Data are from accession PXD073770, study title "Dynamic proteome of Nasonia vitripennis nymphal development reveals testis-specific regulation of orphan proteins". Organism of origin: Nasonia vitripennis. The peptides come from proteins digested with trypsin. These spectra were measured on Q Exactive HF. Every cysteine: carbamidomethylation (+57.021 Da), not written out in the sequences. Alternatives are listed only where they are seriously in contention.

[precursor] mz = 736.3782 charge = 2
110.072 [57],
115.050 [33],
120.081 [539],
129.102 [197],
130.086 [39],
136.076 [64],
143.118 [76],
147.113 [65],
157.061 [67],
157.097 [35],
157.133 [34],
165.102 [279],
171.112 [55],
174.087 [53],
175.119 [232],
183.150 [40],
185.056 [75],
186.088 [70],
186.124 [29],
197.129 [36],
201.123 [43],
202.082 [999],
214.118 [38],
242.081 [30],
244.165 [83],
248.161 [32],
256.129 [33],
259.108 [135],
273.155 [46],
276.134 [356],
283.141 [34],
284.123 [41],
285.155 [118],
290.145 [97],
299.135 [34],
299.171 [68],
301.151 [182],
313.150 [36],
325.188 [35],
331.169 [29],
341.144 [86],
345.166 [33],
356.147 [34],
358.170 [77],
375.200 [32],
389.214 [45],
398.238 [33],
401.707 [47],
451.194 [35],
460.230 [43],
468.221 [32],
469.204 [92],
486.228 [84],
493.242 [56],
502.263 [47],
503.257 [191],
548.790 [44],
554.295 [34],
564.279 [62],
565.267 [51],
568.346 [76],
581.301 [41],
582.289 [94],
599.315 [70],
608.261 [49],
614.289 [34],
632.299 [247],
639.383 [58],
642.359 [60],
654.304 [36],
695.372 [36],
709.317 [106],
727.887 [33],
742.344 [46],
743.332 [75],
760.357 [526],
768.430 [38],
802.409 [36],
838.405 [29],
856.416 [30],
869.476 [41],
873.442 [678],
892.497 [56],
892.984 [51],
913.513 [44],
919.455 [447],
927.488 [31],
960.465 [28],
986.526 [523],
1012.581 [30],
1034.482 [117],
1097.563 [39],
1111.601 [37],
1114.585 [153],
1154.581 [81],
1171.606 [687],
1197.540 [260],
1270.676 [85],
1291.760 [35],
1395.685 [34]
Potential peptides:
* SNVGQLLQENVDR	99%
PTMs: none | Bonds covered: 11 of 12 | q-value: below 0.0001 | Order taken from the database: S1-N2
Peak assignments: int VG-28 (129.102) | int VG (157.097) | a2 (174.087) | y1 (175.119) | b2-17 (185.056) | int GQ (186.088) | int NV-28 (186.124) | b2 (202.082) | int NV (214.118) | a3 (273.155) | b3-18 (283.141) | b3-17 (284.123) | int VGQ (285.155) | y2 (290.145) | int GQL (299.171) | b3 (301.151) | b4-17 (341.144) | b4 (358.170) | y3 (389.214) | int VGQL (398.238) | b5-18 (468.221) | b5-17 (469.204) | b5 (486.228) | y4 (503.257) | y9-18^2+ (548.790) | b6-18 (581.301) | b6-17 (582.289) | b6 (599.315) | y5-18 (614.289) | y5 (632.299) | b7-17 (695.372) | y6-18 (742.344) | y6-17 (743.332) | y6 (760.357) | y7-17 (856.416) | y7 (873.442) | y8 (986.526) | y9-17 (1097.563) | y9 (1114.585) | y10-17 (1154.581) | y10 (1171.606) | y11 (1270.676)
Another precursor seems to contribute: FQYDPITDCSVK (2+), giving y1 (147.113) | b2 (276.134) | y4 (493.242) | y6 (709.317) | y8 (919.455) | y9 (1034.482) | y10 (1197.540)